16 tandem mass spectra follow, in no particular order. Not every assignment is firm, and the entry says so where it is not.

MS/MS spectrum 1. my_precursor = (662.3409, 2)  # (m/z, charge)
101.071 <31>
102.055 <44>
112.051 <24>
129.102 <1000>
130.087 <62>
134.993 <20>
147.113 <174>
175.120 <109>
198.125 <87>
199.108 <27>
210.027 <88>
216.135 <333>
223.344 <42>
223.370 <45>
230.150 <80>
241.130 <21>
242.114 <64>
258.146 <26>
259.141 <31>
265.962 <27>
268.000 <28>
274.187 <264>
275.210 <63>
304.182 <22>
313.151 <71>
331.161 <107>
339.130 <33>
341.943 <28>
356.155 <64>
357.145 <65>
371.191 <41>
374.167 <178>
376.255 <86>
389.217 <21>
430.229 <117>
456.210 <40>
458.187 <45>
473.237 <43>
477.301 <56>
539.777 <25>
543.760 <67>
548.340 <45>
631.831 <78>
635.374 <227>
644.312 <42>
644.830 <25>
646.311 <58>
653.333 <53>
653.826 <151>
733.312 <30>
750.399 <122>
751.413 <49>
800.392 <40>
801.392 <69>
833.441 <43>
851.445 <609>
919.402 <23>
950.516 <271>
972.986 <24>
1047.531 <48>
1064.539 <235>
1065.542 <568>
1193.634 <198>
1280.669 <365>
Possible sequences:
#1 [Carbamyl]-SKDVTDSATTKK	very likely
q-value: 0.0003; Species: Saccharomyces cerevisiae; Residues the ladder does not order: none
What each peak is: 129.10 -> y1-H2O; 130.09 -> y1-NH3; 147.11 -> y1; 230.15 -> int(TK); 241.13 -> b2-H2O; 242.11 -> b2-NH3; 259.14 -> b2; 275.21 -> y2; 356.16 -> b3-H2O; 357.15 -> b3-NH3; 374.17 -> b3; 376.26 -> y3; 456.21 -> b4-NH3; 473.24 -> b4; 477.30 -> y4; 548.34 -> y5; 635.37 -> y6; 653.33 -> precursor-H2O++; 653.83 -> precursor-NH3++; 750.40 -> y7; 833.44 -> y8-H2O; 851.45 -> y8; 950.52 -> y9; 1047.53 -> y10-H2O; 1065.54 -> y10; 1193.63 -> y11

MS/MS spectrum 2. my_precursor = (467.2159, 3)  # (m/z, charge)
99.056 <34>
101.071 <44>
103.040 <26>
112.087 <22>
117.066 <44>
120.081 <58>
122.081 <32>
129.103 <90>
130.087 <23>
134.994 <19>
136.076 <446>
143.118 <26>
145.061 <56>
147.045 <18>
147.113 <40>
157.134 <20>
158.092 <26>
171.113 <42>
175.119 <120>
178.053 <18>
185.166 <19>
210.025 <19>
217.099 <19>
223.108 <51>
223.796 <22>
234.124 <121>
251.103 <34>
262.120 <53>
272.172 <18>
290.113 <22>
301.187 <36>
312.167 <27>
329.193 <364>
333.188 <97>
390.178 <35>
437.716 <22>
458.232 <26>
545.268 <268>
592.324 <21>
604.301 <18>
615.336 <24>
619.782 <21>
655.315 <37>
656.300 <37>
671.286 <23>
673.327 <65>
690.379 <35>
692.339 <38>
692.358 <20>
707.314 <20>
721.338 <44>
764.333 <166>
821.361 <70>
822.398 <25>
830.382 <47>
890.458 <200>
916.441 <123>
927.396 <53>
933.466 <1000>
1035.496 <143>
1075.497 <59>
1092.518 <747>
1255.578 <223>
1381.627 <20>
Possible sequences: not identified

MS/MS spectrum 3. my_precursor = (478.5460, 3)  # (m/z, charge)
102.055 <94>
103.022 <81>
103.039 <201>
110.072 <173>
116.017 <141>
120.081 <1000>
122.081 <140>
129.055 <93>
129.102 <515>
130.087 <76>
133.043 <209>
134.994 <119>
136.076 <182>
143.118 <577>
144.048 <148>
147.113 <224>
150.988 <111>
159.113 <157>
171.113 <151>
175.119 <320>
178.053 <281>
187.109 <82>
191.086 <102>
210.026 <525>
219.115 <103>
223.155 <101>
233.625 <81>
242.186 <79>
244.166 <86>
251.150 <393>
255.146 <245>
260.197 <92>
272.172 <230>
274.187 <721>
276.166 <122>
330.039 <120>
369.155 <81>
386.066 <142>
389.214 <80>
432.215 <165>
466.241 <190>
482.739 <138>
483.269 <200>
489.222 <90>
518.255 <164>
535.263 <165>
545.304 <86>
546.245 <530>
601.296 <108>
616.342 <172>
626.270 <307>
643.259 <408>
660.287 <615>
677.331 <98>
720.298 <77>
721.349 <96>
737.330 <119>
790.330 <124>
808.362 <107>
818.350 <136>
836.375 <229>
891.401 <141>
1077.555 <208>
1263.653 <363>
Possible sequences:
#1 HLTNC[Carbamidomethyl]FNGGC[Carbamidomethyl]PR as its M+1 isotope	near certain
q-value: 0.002; Species: Saccharomyces cerevisiae; Residues the ladder does not order: H1-L2, T3-N4, G9-C10
What each peak is: 110.07 -> immonium H; 120.08 -> immonium F; 133.04 -> immonium C(cam); 175.12 -> y1; 223.16 -> a2; 233.63 -> b4++; 251.15 -> b2; 255.15 -> y2-NH3; 272.17 -> y2; 466.24 -> b4; 489.22 -> y4; 546.25 -> y5; 626.27 -> b5; 643.26 -> y6-NH3; 660.29 -> y6; 790.33 -> y7-NH3

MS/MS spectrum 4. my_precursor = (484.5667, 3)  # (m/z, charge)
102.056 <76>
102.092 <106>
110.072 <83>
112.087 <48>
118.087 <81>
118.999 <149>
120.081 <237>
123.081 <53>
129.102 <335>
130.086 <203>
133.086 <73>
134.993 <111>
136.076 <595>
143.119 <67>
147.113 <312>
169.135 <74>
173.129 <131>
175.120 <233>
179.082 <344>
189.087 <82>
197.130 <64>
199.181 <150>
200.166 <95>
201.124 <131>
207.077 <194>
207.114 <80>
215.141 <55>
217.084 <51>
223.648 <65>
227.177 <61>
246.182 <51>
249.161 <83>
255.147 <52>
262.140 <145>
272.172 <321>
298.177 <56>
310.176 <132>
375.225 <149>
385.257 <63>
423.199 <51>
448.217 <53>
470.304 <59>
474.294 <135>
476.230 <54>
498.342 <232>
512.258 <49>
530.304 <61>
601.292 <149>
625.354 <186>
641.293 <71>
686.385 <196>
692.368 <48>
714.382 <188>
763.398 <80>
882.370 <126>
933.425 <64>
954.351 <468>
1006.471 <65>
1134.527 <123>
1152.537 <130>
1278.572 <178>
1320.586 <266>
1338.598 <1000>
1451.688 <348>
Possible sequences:
#1 LGEEQFPDLIPR with a calcium ion in place of two protons (+37.947 Da); the site is not settled	very likely
Species: Saccharomyces cerevisiae
What each peak is: 102.06 -> immonium E; 112.09 -> immonium R-NH3; 120.08 -> immonium F; 143.12 -> a2; 175.12 -> y1; 255.15 -> y2-NH3; 272.17 -> y2; 385.26 -> y3; 448.22 -> y7++; 498.34 -> y4; 512.26 -> y8++; 641.29 -> y10++; 954.35 -> b8; 1006.47 -> y8-NH3; 1134.53 -> y9-H2O; 1152.54 -> y9; 1320.59 -> y11-H2O; 1338.60 -> y11; 1451.69 -> precursor

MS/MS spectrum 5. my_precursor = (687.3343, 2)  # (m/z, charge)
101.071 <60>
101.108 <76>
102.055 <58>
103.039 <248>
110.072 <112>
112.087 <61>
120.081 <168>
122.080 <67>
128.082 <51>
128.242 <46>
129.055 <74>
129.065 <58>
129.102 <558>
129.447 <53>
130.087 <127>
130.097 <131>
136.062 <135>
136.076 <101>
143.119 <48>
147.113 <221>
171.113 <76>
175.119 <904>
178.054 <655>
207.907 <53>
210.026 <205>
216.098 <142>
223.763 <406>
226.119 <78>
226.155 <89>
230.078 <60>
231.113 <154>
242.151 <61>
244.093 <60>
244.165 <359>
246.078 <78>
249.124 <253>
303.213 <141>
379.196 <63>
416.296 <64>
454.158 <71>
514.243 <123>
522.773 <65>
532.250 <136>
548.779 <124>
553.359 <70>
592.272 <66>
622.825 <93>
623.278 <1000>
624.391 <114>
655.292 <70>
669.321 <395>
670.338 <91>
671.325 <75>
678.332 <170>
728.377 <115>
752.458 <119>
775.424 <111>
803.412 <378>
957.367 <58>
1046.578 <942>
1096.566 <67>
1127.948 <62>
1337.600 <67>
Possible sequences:
#1 EFDNDQAHIKR as its M+1 isotope	near certain
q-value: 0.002; Species: Saccharomyces cerevisiae; Residues the ladder does not order: E1-F2, D3-D5
What each peak is: 101.07 -> immonium Q; 101.11 -> immonium K; 102.06 -> a1; 110.07 -> immonium H; 112.09 -> immonium R-NH3; 120.08 -> immonium F; 175.12 -> y1; 249.12 -> a2; 303.21 -> y2; 416.30 -> y3; 548.78 -> y9++; 553.36 -> y4; 624.39 -> y5; 678.33 -> precursor-NH3++; 752.46 -> y6; 957.37 -> b8; 1096.57 -> y9

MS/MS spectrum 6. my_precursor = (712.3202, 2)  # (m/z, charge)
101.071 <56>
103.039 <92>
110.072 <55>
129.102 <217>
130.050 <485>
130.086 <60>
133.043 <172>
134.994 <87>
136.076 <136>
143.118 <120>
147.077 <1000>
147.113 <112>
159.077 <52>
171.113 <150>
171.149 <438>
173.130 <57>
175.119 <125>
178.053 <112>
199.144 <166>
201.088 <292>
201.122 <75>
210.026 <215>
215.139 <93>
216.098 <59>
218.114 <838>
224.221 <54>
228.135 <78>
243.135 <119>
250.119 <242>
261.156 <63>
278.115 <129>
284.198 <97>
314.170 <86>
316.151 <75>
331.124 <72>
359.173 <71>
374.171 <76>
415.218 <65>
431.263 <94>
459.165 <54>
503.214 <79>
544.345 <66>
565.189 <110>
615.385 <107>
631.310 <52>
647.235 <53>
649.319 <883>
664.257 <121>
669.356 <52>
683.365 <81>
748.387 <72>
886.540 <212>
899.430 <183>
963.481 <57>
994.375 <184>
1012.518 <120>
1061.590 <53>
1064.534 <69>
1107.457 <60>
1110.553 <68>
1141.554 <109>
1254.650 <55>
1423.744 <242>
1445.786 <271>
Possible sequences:
#1 NYDGDVQSDIVAQ	near certain
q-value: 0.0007; Residues the ladder does not order: N1-Y2, D3-D5, Q7-D9
What each peak is: 101.07 -> immonium Q; 130.05 -> y1-NH3; 136.08 -> immonium Y; 147.08 -> y1; 201.09 -> y2-NH3; 218.11 -> y2; 250.12 -> a2; 278.12 -> b2; 284.20 -> int(IVA); 316.15 -> int(SDI); 331.12 -> int(QSD); 415.22 -> int(SDIV); 565.19 -> b5; 647.24 -> b6-NH3; 664.26 -> b6; 994.38 -> b9; 1107.46 -> b10

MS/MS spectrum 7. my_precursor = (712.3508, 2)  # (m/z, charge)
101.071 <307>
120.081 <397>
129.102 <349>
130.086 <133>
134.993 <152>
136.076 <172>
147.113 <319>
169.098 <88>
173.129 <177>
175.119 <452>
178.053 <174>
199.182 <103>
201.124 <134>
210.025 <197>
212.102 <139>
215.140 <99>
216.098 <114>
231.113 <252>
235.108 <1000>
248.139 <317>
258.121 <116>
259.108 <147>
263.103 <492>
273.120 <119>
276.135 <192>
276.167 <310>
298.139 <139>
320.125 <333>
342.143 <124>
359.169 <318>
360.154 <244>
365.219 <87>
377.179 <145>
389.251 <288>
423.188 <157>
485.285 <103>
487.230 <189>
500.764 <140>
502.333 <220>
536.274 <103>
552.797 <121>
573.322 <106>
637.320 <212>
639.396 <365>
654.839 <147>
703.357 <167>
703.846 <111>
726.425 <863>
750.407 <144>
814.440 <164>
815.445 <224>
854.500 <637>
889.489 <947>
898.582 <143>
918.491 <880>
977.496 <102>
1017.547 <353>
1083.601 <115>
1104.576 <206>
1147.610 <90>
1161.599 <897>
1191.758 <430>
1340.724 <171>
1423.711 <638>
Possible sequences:
#1 DFGSQYSHLITR	near certain
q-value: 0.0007; Species: Saccharomyces cerevisiae; Residues the ladder does not order: none
What each peak is: 101.07 -> immonium Q; 120.08 -> immonium F; 136.08 -> immonium Y; 175.12 -> y1; 215.14 -> int(IT); 216.10 -> int(SQ); 235.11 -> a2; 263.10 -> b2; 273.12 -> int(GSQ); 276.17 -> y2; 320.13 -> b3; 389.25 -> y3; 500.76 -> y8-NH3++; 502.33 -> y4; 552.80 -> y9++; 639.40 -> y5; 654.84 -> y11++; 703.85 -> precursor-NH3++; 726.43 -> y6; 889.49 -> y7; 1017.55 -> y8; 1104.58 -> y9; 1161.60 -> y10

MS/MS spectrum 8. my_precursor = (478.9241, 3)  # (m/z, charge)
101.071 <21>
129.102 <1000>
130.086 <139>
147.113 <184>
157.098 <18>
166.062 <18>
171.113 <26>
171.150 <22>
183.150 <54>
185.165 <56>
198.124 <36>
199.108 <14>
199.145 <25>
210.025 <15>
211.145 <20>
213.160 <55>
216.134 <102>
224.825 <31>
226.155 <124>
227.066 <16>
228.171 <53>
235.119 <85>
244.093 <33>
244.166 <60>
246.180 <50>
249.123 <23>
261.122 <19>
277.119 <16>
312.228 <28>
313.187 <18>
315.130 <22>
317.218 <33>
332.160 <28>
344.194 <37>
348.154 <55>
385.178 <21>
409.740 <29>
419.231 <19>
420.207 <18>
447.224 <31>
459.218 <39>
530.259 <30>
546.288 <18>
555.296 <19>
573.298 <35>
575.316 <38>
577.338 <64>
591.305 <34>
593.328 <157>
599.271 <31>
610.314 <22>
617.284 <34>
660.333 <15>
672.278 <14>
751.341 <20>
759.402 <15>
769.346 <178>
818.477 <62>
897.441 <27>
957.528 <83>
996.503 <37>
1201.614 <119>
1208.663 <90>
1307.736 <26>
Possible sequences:
#1 SKQDASPKP[Oxidation]YAVK	likely
What each peak is: 101.07 -> immonium Q; 129.10 -> y1-H2O; 130.09 -> y1-NH3; 147.11 -> y1; 198.12 -> b2-H2O; 199.11 -> b2-NH3; 216.13 -> b2; 228.17 -> y2-H2O; 246.18 -> y2; 313.19 -> int(SPK); 315.13 -> int(QDA); 317.22 -> y3; 344.19 -> b3; 348.15 -> int(P[Oxidation]YA); 409.74 -> y7++; 447.22 -> int(P[Oxidation]YAV); 459.22 -> b4; 530.26 -> b5; 546.29 -> y10++; 573.30 -> int(PKP[Oxidation]YA); 593.33 -> y5; 599.27 -> b6-H2O; 610.31 -> y11++; 617.28 -> b6; 818.48 -> y7; 1201.61 -> y11-H2O

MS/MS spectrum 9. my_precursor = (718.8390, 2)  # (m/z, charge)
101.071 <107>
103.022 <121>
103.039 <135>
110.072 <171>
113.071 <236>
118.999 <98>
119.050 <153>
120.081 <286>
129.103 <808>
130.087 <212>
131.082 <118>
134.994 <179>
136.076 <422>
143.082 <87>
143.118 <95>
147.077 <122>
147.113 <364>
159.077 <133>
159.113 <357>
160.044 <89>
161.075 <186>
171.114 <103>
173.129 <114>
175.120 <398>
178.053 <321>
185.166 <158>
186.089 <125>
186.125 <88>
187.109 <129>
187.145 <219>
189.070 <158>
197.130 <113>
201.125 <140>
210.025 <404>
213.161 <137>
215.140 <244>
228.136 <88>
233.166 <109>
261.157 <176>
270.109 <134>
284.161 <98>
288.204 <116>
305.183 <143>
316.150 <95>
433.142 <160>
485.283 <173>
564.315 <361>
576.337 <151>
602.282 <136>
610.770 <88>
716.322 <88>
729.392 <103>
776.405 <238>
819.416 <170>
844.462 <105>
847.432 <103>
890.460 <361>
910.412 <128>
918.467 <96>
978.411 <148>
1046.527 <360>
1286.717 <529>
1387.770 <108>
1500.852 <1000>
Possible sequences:
#1 GMEDIANETGLTGK as its M+1 isotope	near certain
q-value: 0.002; Species: Saccharomyces cerevisiae; Residues the ladder does not order: G1-M2, E3-D4, N7-E8, T9-L11, T12-G13
What each peak is: 129.10 -> y1-H2O; 130.09 -> y1-NH3; 147.11 -> y1; 161.08 -> a2; 186.13 -> y2-H2O; 187.11 -> y2-NH3; 189.07 -> b2; 305.18 -> y3; 433.14 -> b4; 576.34 -> y6; 819.42 -> y8; 890.46 -> y9

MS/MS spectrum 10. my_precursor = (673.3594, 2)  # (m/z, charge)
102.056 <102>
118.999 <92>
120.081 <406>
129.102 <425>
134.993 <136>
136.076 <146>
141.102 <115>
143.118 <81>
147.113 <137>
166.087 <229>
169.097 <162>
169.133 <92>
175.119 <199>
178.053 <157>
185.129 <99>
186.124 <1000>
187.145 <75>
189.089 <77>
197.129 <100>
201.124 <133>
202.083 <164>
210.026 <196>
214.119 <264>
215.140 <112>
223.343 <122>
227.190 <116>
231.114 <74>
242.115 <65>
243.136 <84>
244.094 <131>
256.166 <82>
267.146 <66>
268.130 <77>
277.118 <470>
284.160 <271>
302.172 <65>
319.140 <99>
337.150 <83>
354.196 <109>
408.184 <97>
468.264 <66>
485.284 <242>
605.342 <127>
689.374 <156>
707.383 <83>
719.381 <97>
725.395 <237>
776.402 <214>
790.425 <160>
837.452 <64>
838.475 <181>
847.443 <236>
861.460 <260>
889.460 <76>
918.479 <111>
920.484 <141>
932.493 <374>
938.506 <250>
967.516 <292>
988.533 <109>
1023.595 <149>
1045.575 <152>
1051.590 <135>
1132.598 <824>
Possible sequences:
#1 DAGIVEETIELR as its M+1 isotope	long shot
#2 RGGWLSSLWGAR	long shot
What each peak is for the first candidate: 102.06 -> immonium E; 175.12 -> y1; 244.09 -> b3; 889.46 -> y7; 988.53 -> y8

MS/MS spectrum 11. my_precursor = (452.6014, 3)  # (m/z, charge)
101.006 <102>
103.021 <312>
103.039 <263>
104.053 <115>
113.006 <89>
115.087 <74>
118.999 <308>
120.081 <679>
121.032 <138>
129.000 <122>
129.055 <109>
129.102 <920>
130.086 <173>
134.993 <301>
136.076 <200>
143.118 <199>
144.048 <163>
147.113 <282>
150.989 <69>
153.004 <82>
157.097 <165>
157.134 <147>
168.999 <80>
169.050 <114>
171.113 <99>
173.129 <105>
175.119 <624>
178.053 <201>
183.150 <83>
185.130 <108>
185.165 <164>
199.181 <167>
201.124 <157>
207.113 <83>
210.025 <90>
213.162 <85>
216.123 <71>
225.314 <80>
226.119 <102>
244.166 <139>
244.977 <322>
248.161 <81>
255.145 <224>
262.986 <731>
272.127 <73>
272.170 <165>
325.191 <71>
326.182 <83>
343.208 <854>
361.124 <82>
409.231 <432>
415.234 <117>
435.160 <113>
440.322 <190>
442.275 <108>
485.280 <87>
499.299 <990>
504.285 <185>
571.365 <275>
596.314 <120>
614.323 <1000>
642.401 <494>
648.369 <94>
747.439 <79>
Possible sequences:
#1 KVLVMAVDGVAPR as its M+1 isotope	near certain
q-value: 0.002; Species: Saccharomyces cerevisiae; Residues the ladder does not order: K1-V4
What each peak is: 104.05 -> immonium M; 175.12 -> y1; 255.15 -> y2-NH3; 272.17 -> y2; 326.18 -> y3-NH3; 343.21 -> y3; 415.23 -> int(LVMA); 440.32 -> b4; 442.28 -> y4; 499.30 -> y5; 571.37 -> b5; 596.31 -> y6-H2O; 614.32 -> y6; 642.40 -> b6

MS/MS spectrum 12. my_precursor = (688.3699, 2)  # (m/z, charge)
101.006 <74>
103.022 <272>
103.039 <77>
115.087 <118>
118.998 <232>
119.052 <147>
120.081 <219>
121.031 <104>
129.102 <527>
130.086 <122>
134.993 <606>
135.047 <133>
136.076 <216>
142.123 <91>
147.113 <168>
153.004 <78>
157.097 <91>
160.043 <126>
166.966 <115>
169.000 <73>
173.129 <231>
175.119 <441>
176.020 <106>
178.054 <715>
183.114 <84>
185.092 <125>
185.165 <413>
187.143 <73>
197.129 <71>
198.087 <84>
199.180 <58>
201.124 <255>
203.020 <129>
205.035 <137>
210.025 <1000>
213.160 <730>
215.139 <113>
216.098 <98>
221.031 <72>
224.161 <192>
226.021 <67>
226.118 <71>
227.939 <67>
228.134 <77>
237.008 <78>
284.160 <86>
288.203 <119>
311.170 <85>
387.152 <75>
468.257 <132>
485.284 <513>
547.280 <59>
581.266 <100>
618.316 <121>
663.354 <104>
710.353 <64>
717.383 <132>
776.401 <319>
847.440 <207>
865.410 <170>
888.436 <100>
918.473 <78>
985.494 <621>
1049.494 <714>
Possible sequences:
#1 VLIPSSDIEVM[Oxidation]R as its M+1 isotope	likely
What each peak is: 175.12 -> y1; 185.17 -> a2; 213.16 -> b2; 663.35 -> y5; 865.41 -> y7; 985.49 -> y9-CH4SO; 1049.49 -> y9

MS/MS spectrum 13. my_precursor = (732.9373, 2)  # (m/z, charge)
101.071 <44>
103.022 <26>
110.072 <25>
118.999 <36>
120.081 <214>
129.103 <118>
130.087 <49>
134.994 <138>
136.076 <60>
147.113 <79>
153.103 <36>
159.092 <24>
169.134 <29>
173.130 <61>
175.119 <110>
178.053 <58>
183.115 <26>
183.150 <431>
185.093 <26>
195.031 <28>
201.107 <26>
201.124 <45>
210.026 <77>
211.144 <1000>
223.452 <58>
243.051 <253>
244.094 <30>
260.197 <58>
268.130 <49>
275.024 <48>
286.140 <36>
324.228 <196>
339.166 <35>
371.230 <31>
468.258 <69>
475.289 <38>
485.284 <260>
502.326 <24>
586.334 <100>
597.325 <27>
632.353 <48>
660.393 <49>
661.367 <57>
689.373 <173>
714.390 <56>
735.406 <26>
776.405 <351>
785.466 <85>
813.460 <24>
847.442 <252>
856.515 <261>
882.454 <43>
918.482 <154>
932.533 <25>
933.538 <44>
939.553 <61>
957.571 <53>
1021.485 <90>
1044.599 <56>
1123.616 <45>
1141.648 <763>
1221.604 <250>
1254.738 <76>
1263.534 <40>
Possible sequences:
#1 PLLPSTPVGTIELK	near certain
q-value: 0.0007; Species: Saccharomyces cerevisiae; Residues the ladder does not order: P1-L2, P7-V8, G9-T10, I11-E12
What each peak is: 129.10 -> y1-H2O; 130.09 -> y1-NH3; 147.11 -> y1; 183.15 -> a2; 185.09 -> int(PS); 211.14 -> b2; 260.20 -> y2; 268.13 -> int(PST-H2O); 286.14 -> int(PST); 324.23 -> b3; 371.23 -> y3-H2O; 502.33 -> y4; 597.33 -> int(PVGTIE); 660.39 -> y6; 856.52 -> y8; 939.55 -> y9-H2O; 957.57 -> y9; 1044.60 -> y10; 1141.65 -> y11; 1254.74 -> y12

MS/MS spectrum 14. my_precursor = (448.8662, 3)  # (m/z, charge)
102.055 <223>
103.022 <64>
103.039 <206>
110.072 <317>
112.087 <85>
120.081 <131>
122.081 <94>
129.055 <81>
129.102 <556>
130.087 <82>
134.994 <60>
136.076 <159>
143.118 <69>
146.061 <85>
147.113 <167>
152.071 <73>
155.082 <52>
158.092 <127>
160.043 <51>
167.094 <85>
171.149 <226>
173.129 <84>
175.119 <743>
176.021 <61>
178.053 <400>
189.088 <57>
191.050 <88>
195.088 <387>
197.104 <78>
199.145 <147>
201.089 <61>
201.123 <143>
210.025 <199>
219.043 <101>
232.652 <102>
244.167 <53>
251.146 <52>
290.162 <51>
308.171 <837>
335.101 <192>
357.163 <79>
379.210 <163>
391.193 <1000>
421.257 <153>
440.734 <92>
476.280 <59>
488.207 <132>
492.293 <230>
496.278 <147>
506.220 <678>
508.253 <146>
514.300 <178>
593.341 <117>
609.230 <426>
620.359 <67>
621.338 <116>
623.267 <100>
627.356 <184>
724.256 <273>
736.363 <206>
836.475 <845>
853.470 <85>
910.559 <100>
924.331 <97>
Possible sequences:
#1 IGHLAEDCDSER	near certain
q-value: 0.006; Species: Saccharomyces cerevisiae; Residues the ladder does not order: I1-H3, S10-E11
What each peak is: 102.06 -> immonium E; 110.07 -> immonium H; 112.09 -> immonium R-NH3; 143.12 -> a2; 158.09 -> y1-NH3; 167.09 -> int(GH-CO); 175.12 -> y1; 191.05 -> int(DC-CO); 195.09 -> int(GH); 201.09 -> int(AE); 219.04 -> int(DC); 290.16 -> b3-H2O; 308.17 -> b3; 379.21 -> int(GHLA); 391.19 -> y3; 421.26 -> b4; 488.21 -> y4-H2O; 492.29 -> b5; 506.22 -> y4; 593.34 -> a6; 609.23 -> y5; 621.34 -> b6; 724.26 -> y6; 736.36 -> b7; 924.33 -> y8

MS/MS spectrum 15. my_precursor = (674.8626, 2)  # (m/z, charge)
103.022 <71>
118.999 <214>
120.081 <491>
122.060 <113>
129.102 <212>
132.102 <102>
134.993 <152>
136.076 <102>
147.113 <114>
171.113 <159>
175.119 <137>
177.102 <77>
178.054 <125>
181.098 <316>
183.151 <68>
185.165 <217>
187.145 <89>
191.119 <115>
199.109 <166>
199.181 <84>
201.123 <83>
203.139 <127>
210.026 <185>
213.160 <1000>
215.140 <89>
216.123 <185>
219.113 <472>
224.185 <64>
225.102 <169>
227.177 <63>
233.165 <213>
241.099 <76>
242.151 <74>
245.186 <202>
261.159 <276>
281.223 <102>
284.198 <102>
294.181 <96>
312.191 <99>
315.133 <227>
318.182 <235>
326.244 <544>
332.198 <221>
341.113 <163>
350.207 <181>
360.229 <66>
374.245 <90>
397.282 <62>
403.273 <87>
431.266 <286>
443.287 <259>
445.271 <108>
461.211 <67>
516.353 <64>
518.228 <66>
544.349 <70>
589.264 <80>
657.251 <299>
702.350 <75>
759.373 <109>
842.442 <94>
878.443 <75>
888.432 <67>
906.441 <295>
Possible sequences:
#1 LGAEM[Oxidation]LAGFPTLL	near certain
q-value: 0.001; Species: Saccharomyces cerevisiae; Residues the ladder does not order: L1-G2, E4-M5, L6-A7, P10-T11
What each peak is: 120.08 -> immonium F; 132.10 -> y1; 171.11 -> b2; 227.18 -> y2-H2O; 242.15 -> b3; 245.19 -> y2; 443.29 -> y4; 518.23 -> b5; 702.35 -> b7; 759.37 -> b8; 842.44 -> b9-CH4SO; 878.44 -> a9; 888.43 -> b9-H2O; 906.44 -> b9

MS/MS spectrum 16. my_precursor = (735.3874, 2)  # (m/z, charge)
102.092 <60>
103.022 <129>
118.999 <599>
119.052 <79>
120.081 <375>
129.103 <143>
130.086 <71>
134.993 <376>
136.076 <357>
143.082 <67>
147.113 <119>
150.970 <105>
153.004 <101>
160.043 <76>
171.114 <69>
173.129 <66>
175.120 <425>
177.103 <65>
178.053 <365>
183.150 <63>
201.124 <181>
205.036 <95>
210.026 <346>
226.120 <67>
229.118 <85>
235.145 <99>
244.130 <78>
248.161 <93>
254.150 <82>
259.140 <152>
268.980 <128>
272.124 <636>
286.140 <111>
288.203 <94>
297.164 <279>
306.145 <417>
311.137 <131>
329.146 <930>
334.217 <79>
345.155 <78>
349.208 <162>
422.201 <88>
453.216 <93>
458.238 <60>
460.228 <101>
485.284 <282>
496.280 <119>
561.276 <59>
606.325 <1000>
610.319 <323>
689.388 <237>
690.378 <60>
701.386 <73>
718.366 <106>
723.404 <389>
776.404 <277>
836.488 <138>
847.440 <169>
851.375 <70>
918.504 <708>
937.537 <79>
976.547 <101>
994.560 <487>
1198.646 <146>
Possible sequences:
#1 [Carbamyl]-DLGFGTILNFTTK	likely
What each peak is: 120.08 -> immonium F; 129.10 -> y1-H2O; 130.09 -> y1-NH3; 147.11 -> y1; 244.13 -> a2; 248.16 -> y2; 272.12 -> b2; 306.15 -> int(FGT); 311.14 -> b3-H2O; 329.15 -> b3; 349.21 -> y3; 496.28 -> y4; 610.32 -> y5; 723.40 -> y6; 836.49 -> y7; 937.54 -> y8; 976.55 -> y9-H2O; 994.56 -> y9; 1198.65 -> y11

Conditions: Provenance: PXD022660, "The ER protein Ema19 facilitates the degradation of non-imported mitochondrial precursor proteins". Species in the dataset: Chlamydomonas reinhardtii and Saccharomyces cerevisiae. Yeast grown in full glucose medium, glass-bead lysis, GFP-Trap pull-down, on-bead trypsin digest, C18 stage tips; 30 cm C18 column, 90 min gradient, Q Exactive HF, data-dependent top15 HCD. The sample was digested using trypsin. Acquisition instrument: Q Exactive HF. Multiply charged fragments may be listed at their singly charged m/z, since the data were charge-deconvoluted.